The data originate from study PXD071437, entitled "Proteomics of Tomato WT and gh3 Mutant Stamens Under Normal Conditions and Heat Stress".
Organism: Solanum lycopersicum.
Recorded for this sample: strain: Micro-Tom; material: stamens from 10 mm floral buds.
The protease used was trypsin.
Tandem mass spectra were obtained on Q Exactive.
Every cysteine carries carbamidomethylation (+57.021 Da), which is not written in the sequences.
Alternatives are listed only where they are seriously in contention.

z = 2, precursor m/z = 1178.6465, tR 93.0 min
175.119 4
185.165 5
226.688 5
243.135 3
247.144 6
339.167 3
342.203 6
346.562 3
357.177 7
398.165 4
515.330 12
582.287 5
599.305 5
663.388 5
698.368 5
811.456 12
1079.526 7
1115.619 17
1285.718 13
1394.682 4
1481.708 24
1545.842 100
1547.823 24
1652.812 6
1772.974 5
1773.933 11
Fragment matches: y1 at 175.12, a2 at 185.17, int IE at 243.14, int LEN-H2O at 339.17, b3 at 342.20, int LEN at 357.18, y4 at 515.33, b6 at 698.37, b7 at 811.46, y10 at 1115.62, y12 at 1285.72, y14 at 1545.84, y16 at 1772.97
Best candidate: VIELENLPYGLSTQNAVLQVR
Conf.: 0.90
Modifications: none; Molecular formula: C105H174N28O33; Monoisotopic mass: 2355.2798 Da; Precursor mass error: -0.6 ppm; Bonds covered: 8 of 20; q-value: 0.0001; Protein: Protein-serine/threonine kinase (A0A3Q7JEG5); Observed mass: 2355.278 Da